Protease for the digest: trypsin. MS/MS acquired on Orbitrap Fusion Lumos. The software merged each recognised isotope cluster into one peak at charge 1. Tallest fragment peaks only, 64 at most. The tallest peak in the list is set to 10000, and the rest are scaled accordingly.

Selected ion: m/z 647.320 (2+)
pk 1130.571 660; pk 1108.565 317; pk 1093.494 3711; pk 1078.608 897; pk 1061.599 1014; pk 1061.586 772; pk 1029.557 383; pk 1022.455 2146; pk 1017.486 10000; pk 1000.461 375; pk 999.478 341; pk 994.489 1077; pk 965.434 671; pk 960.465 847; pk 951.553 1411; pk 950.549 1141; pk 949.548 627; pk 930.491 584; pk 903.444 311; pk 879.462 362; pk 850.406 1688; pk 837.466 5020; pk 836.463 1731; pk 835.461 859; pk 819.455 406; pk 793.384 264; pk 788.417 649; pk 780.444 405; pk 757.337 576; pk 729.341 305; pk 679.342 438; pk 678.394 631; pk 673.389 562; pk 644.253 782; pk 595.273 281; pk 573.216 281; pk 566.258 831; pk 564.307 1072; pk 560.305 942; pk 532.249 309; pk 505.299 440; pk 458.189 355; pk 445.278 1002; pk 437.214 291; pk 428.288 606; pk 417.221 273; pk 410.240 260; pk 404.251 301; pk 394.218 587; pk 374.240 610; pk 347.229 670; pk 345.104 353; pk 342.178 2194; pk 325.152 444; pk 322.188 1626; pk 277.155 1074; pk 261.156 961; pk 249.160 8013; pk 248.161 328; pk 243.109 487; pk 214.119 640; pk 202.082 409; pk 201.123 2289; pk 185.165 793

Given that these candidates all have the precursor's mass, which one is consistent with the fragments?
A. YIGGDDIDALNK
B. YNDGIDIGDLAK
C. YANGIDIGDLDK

The answer is A, YIGGDDIDALNK.

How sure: high
Assigned peaks: 249.160 a2, 261.156 y2, 277.155 b2, 345.104 internal GGDD, 374.240 y3, 445.278 y4, 560.305 y5, 673.389 y6, 788.417 y7, 903.444 y8, 960.465 y9, 999.478 y10-H2O, 1000.461 y10-NH3, 1017.486 y10, 1130.571 y11